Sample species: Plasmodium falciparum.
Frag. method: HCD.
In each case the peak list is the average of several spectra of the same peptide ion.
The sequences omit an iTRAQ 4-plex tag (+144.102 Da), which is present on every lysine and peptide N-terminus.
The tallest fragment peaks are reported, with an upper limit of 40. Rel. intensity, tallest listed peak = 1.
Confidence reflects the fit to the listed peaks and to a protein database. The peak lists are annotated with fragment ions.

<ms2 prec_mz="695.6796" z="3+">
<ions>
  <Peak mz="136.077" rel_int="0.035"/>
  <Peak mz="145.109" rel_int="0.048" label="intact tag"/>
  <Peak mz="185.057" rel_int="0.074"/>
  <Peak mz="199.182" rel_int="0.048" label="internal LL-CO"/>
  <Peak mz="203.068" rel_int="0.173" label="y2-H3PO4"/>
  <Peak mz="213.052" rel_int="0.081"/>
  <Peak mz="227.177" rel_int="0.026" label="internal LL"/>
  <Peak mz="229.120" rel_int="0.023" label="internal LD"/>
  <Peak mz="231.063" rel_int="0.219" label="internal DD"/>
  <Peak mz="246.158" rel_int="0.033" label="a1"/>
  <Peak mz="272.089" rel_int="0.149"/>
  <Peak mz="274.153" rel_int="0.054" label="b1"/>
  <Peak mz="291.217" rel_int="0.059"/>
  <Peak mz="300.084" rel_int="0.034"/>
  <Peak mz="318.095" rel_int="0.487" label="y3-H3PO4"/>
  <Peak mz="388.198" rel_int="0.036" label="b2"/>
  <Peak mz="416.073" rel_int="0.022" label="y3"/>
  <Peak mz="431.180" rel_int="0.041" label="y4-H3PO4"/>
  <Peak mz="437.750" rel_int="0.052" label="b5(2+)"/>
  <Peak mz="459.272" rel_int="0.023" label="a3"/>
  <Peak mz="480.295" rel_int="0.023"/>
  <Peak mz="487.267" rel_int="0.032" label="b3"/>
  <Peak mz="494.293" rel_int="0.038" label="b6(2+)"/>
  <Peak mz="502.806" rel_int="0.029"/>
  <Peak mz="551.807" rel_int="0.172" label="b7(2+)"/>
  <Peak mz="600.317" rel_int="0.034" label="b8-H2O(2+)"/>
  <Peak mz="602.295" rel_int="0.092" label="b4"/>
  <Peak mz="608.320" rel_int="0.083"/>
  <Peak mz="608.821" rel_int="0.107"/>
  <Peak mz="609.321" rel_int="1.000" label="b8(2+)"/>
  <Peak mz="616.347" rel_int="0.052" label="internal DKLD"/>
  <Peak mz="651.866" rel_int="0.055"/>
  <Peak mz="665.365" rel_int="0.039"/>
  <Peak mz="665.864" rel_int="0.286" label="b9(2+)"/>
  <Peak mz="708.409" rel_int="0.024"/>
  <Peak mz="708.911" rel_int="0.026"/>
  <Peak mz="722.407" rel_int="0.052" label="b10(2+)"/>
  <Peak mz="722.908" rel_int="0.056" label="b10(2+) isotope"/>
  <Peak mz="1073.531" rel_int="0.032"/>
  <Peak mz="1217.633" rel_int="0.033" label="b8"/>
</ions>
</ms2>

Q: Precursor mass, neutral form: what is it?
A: 2084.017 Da, obtained as 3 × (m/z − 1.00728).

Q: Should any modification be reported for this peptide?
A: Yes. Modification list: phosphorylation on S14.

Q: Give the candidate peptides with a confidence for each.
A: ENVDKLDDLLLIDS[+79.9663]D
Probability correct: 99%

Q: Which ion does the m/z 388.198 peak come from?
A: Peak m/z 388.198 -> b2: the first 2 residues (EN), charge 1+.

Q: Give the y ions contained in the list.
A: y3.

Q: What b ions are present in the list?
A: b1, b2, b3, b4, b5, b6, b7, b8, b9 and b10.